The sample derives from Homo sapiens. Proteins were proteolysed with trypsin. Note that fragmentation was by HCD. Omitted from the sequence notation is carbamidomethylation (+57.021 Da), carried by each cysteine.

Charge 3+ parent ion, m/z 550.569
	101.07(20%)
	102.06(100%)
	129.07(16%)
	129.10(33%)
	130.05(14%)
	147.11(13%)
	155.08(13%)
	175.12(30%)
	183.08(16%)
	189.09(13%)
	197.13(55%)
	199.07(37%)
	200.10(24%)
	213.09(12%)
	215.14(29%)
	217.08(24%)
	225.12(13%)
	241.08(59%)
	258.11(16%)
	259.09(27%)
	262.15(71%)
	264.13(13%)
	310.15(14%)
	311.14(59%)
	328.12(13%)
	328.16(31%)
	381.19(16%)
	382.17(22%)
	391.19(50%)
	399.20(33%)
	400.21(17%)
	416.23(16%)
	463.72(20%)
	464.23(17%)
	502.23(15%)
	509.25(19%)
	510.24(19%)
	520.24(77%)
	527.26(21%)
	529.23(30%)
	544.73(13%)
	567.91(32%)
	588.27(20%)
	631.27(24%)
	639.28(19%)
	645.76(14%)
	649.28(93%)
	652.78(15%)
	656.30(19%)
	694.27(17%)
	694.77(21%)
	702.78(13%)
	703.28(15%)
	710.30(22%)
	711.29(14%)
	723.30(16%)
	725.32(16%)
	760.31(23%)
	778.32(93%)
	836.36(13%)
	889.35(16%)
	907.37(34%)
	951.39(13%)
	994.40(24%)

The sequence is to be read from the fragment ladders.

For the precursor at m/z 550.569 in charge state 3+, the neutral mass is 1648.685 Da.

Take water plus a proton (19.018) as the start and read the y series from the C-terminus:
y1 175.12: +156.10 = R
y2 262.15: +87.03 = S
y3 391.19: +129.04 = E
y4 520.24: +129.05 = E
y5 649.28: +129.04 = E
y6 778.32: +129.04 = E
y7 907.37: +129.05 = E
y8 994.40: +87.03 = S
Step from the final y ion to the whole peptide (MH+): 655.29 = an unresolved gap

From the N-terminus, the b series, with one proton (1.007) as its origin:
b2 200.10: +199.09 = a gap that could be A + Q
b3 328.16: +128.06 = Q
b4 399.20: +71.04 = A
b5 527.26: +128.06 = Q
b6 656.30: +129.04 = E

Reading, N- to C-terminus: <gap 199.09>QAQESEEEEESR (unresolved stretches are given as masses).

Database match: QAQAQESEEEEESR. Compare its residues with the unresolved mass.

199.09 Da is QA, whose residues add up to 199.096.
Calculated mass 1648.681 Da; observed 1648.685 Da.

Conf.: confident
Peak assignments: 102.06 E immonium; 778.32 y6; 649.28 y5; 520.24 y4; 262.15 y2; 311.14 b3-NH3; 241.08 internal EE-H2O; 391.19 y3; 199.07 internal ES-H2O; 907.37 y7; 399.20 b4; 328.16 b3; 175.12 y1; 259.09 internal EE; 631.27 y5-H2O; 217.08 internal ES; 994.40 y8; 200.10 b2; 760.31 y6-H2O; 382.17 b4-NH3; 527.26 b5; 101.07 a1; 509.25 b5-H2O; 639.28 b6-NH3; 656.30 b6; 381.19 b4-H2O; 889.35 y7-H2O; 725.32 b7-H2O; 183.08 b2-NH3; 258.11 internal QE; 502.23 y4-H2O; 310.15 b3-H2O; 189.09 internal ES-CO